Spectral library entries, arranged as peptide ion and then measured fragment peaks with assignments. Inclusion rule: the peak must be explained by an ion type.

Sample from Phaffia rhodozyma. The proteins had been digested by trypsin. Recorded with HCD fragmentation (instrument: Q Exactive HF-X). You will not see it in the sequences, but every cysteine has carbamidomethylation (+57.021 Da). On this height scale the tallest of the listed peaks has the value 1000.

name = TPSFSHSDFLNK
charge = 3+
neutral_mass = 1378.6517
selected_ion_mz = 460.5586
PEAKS
1. 110.07 ... 437 imm(H)
2. 120.08 ... 667 imm(F)
3. 129.10 ... 1000 y(1)-H2O
4. 130.09 ... 303 y(1)-NH3
5. 147.11 ... 494 y(1)
6. 171.11 ... 393 a(2)
7. 199.11 ... 252 b(2)
8. 261.16 ... 359 y(2)
9. 426.88 ... 579 y(11)³⁺
10. 430.72 ... 183 y(7)²⁺
11. 465.23 ... 133 y(8)-H2O²⁺
12. 474.23 ... 183 y(8)²⁺
13. 474.73 ... 194 y(8)²⁺ isotope
14. 521.31 ... 162 y(4)
15. 582.28 ... 171 y(10)-H2O²⁺
16. 591.28 ... 520 y(10)²⁺
17. 636.33 ... 120 y(5)
18. 639.81 ... 153 y(11)²⁺
19. 723.37 ... 375 y(6)
20. 947.45 ... 146 y(8)
//
Assignment confidence: 99%